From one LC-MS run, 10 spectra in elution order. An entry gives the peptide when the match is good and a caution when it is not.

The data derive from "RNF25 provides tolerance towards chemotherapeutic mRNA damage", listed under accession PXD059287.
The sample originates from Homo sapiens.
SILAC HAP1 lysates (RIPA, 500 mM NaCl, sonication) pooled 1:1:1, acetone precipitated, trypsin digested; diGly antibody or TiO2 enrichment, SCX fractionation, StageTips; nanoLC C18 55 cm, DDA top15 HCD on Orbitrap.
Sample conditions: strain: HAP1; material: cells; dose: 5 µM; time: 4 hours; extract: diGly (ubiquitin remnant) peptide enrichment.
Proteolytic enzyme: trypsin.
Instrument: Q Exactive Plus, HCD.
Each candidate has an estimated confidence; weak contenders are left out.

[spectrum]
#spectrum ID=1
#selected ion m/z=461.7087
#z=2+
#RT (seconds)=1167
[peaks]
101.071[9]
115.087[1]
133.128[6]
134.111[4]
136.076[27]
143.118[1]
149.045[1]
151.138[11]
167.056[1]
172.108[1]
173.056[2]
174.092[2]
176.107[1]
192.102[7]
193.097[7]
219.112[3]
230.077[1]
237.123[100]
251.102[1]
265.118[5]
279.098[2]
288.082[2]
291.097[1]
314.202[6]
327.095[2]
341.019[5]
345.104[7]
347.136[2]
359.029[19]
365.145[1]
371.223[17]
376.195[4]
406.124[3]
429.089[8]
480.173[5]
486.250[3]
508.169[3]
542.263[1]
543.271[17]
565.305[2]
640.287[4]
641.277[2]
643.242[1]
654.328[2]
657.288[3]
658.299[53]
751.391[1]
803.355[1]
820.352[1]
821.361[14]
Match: TYDGDGYK[Label:2H(4)] (firm, 99%)
Molecular formula: C40H51[2H]4N9O16; Bonds covered: 7 of 7; Measured neutral mass: 921.403 Da
Labelled peaks:
- 133.13: y1-18
- 134.11: y1-17
- 136.08: Imm-Y
- 151.14: y1
- 173.06: int(DG)
- 230.08: int(GDG)
- 237.12: a2
- 251.10: int(YD-28)
- 265.12: b2
- 279.10: int(YD)
- 288.08: int(DGD)
- 314.20: y2
- 345.10: int(DGDG)
- 371.22: y3
- 486.25: y4
- 543.27: y5
- 640.29: y6-18
- 641.28: y6-17
- 658.30: y6
- 803.36: y7-18
- 821.36: y7

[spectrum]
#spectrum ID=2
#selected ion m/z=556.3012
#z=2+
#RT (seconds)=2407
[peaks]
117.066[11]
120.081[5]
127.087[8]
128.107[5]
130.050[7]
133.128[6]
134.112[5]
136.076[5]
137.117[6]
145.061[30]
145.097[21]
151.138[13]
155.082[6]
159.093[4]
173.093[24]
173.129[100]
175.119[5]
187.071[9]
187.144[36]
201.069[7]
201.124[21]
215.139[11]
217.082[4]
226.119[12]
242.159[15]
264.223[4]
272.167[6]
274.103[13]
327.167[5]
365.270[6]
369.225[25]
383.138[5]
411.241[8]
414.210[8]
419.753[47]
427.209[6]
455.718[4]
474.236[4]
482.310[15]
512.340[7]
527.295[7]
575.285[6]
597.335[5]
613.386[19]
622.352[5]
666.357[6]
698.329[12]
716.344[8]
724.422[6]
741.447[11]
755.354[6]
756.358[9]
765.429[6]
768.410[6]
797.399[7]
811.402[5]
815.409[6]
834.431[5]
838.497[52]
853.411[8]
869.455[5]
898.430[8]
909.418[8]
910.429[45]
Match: SGEPQTFTLK[Label:2H(4)] (firm, 99%)
Molecular formula: C49H74[2H]4N12O17; Bonds covered: 8 of 9; Measured neutral mass: 1110.588 Da
Labelled peaks:
- 117.07: a2
- 120.08: Imm-F
- 133.13: y1-18
- 134.11: y1-17
- 145.06: b2
- 151.14: y1
- 264.22: y2
- 274.10: b3
- 327.17: int(PQT)
- 365.27: y3
- 411.24: y7-17^2+
- 419.75: y7^2+
- 474.24: int(PQTF)
- 512.34: y4
- 575.29: int(PQTFT)
- 613.39: y5
- 724.42: y6-17
- 741.45: y6
- 838.50: y7

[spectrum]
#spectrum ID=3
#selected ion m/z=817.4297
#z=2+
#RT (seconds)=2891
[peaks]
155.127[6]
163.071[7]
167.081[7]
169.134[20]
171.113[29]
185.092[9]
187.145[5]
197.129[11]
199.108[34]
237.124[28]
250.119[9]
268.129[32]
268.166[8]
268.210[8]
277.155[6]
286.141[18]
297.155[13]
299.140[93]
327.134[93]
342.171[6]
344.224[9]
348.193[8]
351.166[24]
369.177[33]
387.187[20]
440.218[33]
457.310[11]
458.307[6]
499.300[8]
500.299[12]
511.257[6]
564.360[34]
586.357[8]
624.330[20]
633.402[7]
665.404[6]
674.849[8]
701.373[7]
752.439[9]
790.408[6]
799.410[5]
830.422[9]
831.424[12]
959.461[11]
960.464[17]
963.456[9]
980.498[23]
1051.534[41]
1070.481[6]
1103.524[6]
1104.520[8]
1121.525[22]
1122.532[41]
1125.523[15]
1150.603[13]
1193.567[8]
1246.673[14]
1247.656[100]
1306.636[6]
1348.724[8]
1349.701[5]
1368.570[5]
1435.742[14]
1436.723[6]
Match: TPSTPVAC[+125.0477]STPAQLK[+8.0142] (good, 90%)
Measured neutral mass: 1632.845 Da
Labelled peaks:
- 155.13: y1
- 167.08: int(PS-18)
- 169.13: int(PV-28)
- 171.11: a2
- 185.09: int(PS)
- 197.13: int(PV)
- 199.11: b2
- 268.13: b3-18
- 268.17: int(PVA)
- 268.21: y2
- 286.14: b3
- 297.16: int(PAQ)
- 369.18: b4-18
- 387.19: b4
- 564.36: y5
- 624.33: y11^2+
- 665.40: y6
- 674.85: y12^2+
- 752.44: y7
- 980.50: y8
- 1051.53: y9
- 1070.48: b10
- 1150.60: y10
- 1247.66: y11
- 1435.74: y13

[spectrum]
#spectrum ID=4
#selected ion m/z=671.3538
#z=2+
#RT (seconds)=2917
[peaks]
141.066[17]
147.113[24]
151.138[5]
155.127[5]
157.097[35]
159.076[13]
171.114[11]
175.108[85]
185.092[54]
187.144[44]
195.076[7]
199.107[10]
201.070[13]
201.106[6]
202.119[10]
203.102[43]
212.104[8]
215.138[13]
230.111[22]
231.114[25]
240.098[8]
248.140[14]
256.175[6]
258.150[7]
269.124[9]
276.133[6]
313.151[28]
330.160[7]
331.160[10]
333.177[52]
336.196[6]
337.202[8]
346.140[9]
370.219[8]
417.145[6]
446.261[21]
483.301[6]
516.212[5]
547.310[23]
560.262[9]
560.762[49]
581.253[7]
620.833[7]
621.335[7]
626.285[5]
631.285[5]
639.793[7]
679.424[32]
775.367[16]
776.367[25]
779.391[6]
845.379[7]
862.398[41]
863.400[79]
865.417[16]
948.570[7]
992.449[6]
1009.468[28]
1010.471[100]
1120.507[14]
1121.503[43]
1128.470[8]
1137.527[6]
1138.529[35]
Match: TPM[Oxidation]MSVPVLNTK[Label:13C(6)15N(2)] (tentative, 50%) / TPMM[Oxidation]SVPVLNTK[Label:13C(6)15N(2)] (speculative, 25%)
Measured neutral mass: 1340.693 Da
Labelled peaks (first sequence):
- 155.13: y1
- 171.11: a2
- 199.11: b2
- 256.18: y2
- 346.14: b3
- 370.22: y3
- 483.30: y4
- 620.83: y11^2+
- 621.34: y11^2+ isotope
- 679.42: y6

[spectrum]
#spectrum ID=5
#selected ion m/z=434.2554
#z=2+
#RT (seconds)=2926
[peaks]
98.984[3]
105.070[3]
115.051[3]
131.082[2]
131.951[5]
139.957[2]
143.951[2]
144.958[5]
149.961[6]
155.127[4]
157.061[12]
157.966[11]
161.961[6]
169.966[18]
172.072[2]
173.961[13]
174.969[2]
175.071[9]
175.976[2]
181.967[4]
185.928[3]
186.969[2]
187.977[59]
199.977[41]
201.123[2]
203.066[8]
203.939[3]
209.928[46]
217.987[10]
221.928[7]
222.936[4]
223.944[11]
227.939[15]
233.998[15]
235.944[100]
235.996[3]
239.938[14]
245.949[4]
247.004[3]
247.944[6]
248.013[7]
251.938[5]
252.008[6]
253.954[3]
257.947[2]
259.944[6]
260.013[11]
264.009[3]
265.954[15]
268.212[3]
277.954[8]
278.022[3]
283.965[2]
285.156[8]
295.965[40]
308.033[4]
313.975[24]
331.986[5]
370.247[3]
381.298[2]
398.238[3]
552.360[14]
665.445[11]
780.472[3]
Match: SDLGNLLK[Label:13C(6)15N(2)] (fair, 80%)
Measured neutral mass: 866.496 Da
Labelled peaks:
- 155.13: y1
- 175.07: a2
- 203.07: b2
- 268.21: y2
- 381.30: y3
- 552.36: y5
- 665.45: y6
- 780.47: y7

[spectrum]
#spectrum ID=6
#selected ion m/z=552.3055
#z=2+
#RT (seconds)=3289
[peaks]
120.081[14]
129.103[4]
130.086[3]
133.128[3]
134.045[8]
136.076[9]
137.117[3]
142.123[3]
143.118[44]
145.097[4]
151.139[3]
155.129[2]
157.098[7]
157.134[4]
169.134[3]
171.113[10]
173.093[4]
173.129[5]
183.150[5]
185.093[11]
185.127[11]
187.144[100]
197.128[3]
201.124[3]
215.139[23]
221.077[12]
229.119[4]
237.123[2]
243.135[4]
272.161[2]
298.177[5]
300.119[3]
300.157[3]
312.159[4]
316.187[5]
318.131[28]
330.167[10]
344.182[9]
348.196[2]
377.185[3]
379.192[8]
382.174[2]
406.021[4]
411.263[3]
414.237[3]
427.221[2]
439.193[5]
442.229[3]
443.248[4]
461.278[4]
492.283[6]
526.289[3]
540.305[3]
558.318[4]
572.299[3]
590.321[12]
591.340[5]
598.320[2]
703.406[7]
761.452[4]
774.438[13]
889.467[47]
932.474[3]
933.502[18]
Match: TLDAIELYR[Label:13C(6)15N(4)] (firm, 99%)
Molecular formula: C43[13C]6H80N8[15N]4O16; Bonds covered: 7 of 8; Measured neutral mass: 1102.596 Da
Labelled peaks:
- 136.08: Imm-Y
- 185.13: y1
- 187.14: a2
- 197.13: b2-18
- 201.12: int(LD-28)
- 215.14: b2
- 229.12: int(LD)
- 243.14: int(IE)
- 300.16: int(LDA)
- 312.16: b3-18
- 330.17: b3
- 348.20: y2
- 461.28: y3
- 572.30: y4-18
- 590.32: y4
- 703.41: y5
- 774.44: y6
- 889.47: y7

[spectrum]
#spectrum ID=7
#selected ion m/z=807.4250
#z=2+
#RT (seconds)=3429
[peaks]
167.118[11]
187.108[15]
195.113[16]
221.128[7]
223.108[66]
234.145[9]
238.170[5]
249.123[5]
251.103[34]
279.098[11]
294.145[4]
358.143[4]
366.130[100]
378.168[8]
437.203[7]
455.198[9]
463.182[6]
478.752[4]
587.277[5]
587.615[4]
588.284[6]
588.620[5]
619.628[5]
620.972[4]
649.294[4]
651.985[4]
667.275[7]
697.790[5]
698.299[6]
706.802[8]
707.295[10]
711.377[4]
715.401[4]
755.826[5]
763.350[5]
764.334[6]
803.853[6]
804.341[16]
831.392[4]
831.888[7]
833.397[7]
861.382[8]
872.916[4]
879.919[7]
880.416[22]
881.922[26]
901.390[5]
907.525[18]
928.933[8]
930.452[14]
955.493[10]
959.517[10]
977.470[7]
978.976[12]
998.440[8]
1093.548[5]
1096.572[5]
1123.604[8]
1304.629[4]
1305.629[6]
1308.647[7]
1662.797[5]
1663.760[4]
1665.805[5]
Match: TFEISEPVITPSQR[Label:13C(6)15N(4)] (tentative, 45%)
Measured neutral mass: 1612.835 Da
Labelled peaks:
- 167.12: y1-18
- 221.13: a2
- 249.12: b2
- 378.17: b3
- 907.53: y8
- 1123.60: y10

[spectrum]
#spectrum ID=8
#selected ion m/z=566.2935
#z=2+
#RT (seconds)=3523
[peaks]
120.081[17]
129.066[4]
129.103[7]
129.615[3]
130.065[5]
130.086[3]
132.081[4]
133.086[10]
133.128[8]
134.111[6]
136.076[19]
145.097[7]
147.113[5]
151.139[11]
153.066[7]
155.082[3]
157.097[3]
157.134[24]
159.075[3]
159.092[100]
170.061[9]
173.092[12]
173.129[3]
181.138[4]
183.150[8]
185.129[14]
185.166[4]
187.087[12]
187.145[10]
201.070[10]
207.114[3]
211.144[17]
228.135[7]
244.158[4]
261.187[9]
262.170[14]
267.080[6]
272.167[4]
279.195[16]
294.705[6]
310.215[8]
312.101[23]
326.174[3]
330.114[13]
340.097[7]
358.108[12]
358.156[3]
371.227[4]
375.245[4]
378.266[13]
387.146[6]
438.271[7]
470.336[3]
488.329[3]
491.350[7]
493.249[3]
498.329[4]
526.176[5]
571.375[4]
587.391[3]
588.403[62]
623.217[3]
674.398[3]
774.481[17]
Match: EC[+125.0477]WPLVQK[+4.0251] (good, 90%)
Measured neutral mass: 1130.572 Da
Labelled peaks:
- 133.13: y1-18
- 134.11: y1-17
- 151.14: y1
- 159.09: Imm-W
- 183.15: int(PL-28)
- 211.14: int(PL)
- 228.14: int(VQ)
- 261.19: y2-18
- 262.17: y2-17
- 279.20: y2
- 294.71: y5^2+
- 310.22: int(PLV)
- 330.11: a2
- 340.10: b2-18
- 358.11: b2
- 378.27: y3
- 438.27: int(PLVQ)
- 491.35: y4
- 526.18: b3-18
- 571.38: y5-17
- 588.40: y5
- 774.48: y6

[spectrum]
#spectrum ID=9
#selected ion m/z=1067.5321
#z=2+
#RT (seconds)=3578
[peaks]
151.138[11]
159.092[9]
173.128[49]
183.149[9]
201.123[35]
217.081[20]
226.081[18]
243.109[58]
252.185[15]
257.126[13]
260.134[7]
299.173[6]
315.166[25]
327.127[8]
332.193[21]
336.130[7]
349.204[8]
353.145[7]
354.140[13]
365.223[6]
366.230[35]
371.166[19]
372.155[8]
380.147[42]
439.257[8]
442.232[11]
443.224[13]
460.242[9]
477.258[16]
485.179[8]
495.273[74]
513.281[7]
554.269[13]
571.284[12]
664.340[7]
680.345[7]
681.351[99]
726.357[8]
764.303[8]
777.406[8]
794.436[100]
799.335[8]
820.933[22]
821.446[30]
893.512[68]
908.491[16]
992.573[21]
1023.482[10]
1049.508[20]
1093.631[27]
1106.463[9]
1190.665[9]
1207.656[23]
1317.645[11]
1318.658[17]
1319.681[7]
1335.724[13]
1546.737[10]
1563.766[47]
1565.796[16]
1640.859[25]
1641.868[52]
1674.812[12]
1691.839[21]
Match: TVNQQC[+125.0477]QNTVVLWENTK[+4.0251] (good, 90%)
Measured neutral mass: 2133.050 Da
Labelled peaks:
- 151.14: y1
- 159.09: Imm-W
- 173.13: a2
- 201.12: b2
- 243.11: int(NQ)
- 252.19: y2
- 257.13: int(QQ)
- 315.17: b3
- 349.20: y3-17
- 366.23: y3
- 371.17: int(NQQ)
- 443.22: b4
- 477.26: y4-18
- 485.18: int(QQC[+125.0477])
- 495.27: y4
- 571.28: b5
- 681.35: y5
- 777.41: y6-17
- 794.44: y6
- 799.34: b6
- 893.51: y7
- 992.57: y8
- 1093.63: y9
- 1207.66: y10
- 1335.72: y11
- 1546.74: y12-17
- 1563.77: y12
- 1674.81: y13-17
- 1691.84: y13

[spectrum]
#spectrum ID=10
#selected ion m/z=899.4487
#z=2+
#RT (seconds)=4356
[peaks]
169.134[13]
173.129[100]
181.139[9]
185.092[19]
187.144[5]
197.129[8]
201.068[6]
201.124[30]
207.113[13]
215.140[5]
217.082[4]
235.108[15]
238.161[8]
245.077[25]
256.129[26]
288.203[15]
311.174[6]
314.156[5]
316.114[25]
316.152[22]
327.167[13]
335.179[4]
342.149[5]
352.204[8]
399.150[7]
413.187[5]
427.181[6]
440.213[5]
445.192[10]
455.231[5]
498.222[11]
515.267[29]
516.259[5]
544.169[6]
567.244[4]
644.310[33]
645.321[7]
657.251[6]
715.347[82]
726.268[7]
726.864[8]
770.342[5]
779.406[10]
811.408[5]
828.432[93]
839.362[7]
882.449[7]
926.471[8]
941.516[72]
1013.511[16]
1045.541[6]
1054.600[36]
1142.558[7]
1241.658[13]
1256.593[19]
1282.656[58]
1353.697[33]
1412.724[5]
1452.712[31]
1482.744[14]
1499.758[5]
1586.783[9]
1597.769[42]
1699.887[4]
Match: TVDEAC[+125.0477]LLLAEYNGR[+6.0201] (good, 90%)
Measured neutral mass: 1796.883 Da
Labelled peaks:
- 173.13: a2
- 181.14: y1
- 201.12: b2
- 217.08: int(DE-28)
- 238.16: y2
- 245.08: int(DE)
- 314.16: int(C[+125.0477]L-28)
- 316.11: int(DEA)
- 316.15: b3
- 335.18: y3-17
- 342.15: int(C[+125.0477]L)
- 352.20: y3
- 413.19: int(AC[+125.0477]L)
- 427.18: b4-18
- 445.19: b4
- 455.23: int(C[+125.0477]LL)
- 498.22: b5-18
- 515.27: y4
- 544.17: int(DEAC[+125.0477])
- 644.31: y5
- 715.35: y6
- 811.41: y7-17
- 828.43: y7
- 839.36: b7-18
- 941.52: y8
- 1054.60: y9
- 1282.66: y10
- 1353.70: y11
- 1482.74: y12
- 1597.77: y13